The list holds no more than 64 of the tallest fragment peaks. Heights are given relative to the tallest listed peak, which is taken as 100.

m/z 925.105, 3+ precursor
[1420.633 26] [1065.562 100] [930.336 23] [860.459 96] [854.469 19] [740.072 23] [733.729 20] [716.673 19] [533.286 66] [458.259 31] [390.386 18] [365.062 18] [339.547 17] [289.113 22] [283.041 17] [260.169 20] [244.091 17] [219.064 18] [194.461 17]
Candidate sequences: {"GSGSPPAEEQTPAGEGAGGAPGGPGGGKPVDK": "60%"}
Neutral mass: 2772.293 Da
Fragment annotation: y12+ 1065.562, y12++ 533.286, y4+ 458.259, b4+ 289.113, y9+ 854.469, internal GEG 244.091

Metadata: Derived from Sparus aurata. Digested with trypsin. Tandem mass spectra were obtained on Q Exactive.